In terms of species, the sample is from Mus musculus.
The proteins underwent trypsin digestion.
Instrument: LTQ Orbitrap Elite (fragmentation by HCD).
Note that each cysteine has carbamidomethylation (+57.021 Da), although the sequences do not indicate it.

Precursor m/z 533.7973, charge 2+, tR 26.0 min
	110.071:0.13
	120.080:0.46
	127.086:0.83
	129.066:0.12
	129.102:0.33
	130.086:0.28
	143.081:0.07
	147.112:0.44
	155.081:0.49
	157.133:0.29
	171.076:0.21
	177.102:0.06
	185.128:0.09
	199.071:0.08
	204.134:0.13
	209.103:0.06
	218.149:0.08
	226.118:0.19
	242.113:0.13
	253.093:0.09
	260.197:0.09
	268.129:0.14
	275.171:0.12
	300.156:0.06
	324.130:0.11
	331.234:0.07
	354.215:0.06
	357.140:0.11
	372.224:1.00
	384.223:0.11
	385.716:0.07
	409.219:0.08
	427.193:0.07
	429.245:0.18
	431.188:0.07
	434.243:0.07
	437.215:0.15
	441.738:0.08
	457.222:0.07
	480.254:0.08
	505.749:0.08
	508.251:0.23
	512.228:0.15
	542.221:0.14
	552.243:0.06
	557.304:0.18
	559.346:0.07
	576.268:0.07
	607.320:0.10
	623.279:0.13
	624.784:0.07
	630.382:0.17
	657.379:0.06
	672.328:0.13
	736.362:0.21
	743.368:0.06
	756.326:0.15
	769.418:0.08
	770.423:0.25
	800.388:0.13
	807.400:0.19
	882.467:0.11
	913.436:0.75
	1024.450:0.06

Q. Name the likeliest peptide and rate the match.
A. ALDHAVEALK [99%]

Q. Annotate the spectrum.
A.
| m/z | ion |
|---|---|
| 147.11 | y1 |
| 260.20 | y2 |
| 331.23 | y3 |
| 559.35 | y5 |
| 630.38 | y6 |
| 384.22 | y7^2 |
| 882.47 | y8 |
| 441.74 | y8^2 |
| 185.13 | b2 |
| 300.16 | b3 |
| 437.22 | b4 |
| 508.25 | b5 |
| 607.32 | b6 |
| 736.36 | b7 |
| 807.40 | b8 |
| 129.10 | y1-18 |
| 130.09 | y1-17 |
| 157.13 | a2 |
| 409.22 | a4 |
| 480.25 | a5 |
| 324.13 | int(DHA) |
| 110.07 | immonium H |

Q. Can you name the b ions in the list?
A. b2, b3, b4, b5, b6, b7 and b8.

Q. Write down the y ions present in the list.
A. y1, y2, y3, y5, y6, y7 and y8.

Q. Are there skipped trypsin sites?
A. None present.

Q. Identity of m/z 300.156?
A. The peak at m/z 300.156 belongs to b3, i.e. the first 3 residues (ALD), charge 1+.